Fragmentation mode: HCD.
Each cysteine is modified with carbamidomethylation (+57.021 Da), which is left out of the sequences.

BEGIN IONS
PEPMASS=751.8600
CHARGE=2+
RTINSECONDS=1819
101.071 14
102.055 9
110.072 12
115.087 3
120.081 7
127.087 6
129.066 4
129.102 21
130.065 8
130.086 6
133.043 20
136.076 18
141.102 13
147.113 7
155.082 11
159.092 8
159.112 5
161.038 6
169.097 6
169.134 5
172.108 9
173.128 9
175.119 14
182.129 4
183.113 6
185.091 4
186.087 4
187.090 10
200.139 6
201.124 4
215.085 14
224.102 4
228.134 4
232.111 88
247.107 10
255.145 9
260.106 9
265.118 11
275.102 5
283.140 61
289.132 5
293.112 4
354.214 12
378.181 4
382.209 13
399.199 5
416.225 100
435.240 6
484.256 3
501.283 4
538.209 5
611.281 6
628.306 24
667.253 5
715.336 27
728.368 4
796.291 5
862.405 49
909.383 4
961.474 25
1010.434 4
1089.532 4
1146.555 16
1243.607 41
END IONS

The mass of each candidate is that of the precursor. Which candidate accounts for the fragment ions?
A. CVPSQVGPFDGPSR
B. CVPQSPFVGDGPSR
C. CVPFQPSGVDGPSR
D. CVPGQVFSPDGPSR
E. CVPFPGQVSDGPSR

D, namely CVPGQVFSPDGPSR. Ion matches (b and y): 5 for A, 5 for B, 5 for C, 10 for D and 5 for E.

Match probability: 0.99
Labelled peaks: 101.071 [imm Q] | 120.081 [imm F] | 127.087 [internal-PG-CO] | 133.043 [a_1] | 155.082 [internal-PG] | 175.119 [y_1] | 185.091 [internal-SP] | 186.087 [internal-GQ] | 200.139 [internal-QV-CO] | 228.134 [internal-QV] | 232.111 [a_2] | 260.106 [b_2] | 283.140 [internal-PGQ] | 382.209 [internal-VPGQ] | 399.199 [y_4-NH3] | 416.225 [y_4] | 611.281 [y_6-NH3] | 628.306 [y_6] | 715.336 [y_7] | 862.405 [y_8] | 961.474 [y_9] | 1089.532 [y_10] | 1146.555 [y_11] | 1243.607 [y_12]